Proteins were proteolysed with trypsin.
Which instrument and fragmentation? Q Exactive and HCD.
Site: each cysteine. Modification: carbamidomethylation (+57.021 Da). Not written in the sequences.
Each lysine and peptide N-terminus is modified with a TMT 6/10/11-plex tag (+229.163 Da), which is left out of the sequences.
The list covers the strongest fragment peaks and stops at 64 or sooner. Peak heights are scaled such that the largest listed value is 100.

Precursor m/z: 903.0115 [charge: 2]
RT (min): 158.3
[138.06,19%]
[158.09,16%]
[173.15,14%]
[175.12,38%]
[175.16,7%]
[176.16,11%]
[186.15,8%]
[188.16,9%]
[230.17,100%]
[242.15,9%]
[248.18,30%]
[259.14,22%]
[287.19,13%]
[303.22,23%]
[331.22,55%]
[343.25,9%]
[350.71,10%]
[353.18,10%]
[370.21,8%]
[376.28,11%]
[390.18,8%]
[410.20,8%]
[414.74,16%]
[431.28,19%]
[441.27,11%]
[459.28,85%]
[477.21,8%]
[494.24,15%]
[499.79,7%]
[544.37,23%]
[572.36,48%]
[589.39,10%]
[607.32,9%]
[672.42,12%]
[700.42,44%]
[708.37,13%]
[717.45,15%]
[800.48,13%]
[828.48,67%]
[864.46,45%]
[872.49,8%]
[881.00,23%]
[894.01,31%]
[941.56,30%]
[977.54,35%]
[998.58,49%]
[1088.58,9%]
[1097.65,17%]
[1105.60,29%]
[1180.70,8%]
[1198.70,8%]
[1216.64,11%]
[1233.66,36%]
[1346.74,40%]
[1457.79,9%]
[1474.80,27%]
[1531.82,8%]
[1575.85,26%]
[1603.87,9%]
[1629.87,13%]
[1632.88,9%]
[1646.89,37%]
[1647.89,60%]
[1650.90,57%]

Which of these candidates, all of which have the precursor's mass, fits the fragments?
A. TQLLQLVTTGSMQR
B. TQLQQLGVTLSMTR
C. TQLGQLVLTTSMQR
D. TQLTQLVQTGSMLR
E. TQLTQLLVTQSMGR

Option B.

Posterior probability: 0.99
What each peak is: 158.09 is y1-NH3, 175.12 is y1, 230.17 is intact tag, 242.15 is internal QL, 259.14 is y2-NH3, 303.22 is a1, 331.22 is b1, 370.21 is internal QLQ, 390.18 is y3-NH3, 431.28 is a2, 441.27 is b2-H2O, 459.28 is b2, 477.21 is y4-NH3, 494.24 is y4, 544.37 is a3, 572.36 is b3, 607.32 is y5, 672.42 is a4, 700.42 is b4, 708.37 is y6, 800.48 is a5, 828.48 is b5, 864.46 is y8, 894.01 is prec-H2O++, 941.56 is b6, 977.54 is y9, 998.58 is b7, 1088.58 is y10-NH3, 1097.65 is b8, 1105.60 is y10, 1180.70 is b9-H2O, 1198.70 is b9, 1216.64 is y11-NH3, 1233.66 is y11, 1346.74 is y12, 1457.79 is y13-NH3, 1474.80 is y13